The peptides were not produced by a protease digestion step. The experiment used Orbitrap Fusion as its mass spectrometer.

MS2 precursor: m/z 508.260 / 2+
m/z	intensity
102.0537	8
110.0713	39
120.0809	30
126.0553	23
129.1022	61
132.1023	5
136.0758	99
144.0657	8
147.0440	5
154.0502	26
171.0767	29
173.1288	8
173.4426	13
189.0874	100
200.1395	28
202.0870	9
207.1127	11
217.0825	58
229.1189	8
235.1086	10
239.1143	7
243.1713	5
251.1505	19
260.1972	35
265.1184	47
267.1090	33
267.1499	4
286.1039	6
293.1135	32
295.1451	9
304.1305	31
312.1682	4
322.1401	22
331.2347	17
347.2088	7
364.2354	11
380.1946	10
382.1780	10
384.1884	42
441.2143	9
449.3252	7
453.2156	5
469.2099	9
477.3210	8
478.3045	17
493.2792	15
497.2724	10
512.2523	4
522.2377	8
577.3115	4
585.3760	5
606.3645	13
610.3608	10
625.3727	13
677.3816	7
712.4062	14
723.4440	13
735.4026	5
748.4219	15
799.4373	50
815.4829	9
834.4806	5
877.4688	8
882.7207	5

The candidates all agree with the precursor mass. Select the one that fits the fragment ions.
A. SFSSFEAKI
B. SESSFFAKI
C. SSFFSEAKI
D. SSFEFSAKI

Selected: B, SESSFFAKI.

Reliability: 99%
Ion assignments:
  189.0874 a2
  217.0825 b2
  799.4373 y7
  260.1972 y2
  304.1305 internal-SSF-H2O
  120.0809 imm. F
  322.1401 internal-SSF
  331.2347 y3
  478.3045 y4
  712.4062 y6
  625.3727 y5
  382.1780 internal-SFF
  469.2099 internal-SSFF
  102.0537 imm. E
  347.2088 internal-FAK
  286.1039 b3-H2O
  453.2156 internal-SFFA
  132.1023 y1
  243.1713 y2-NH3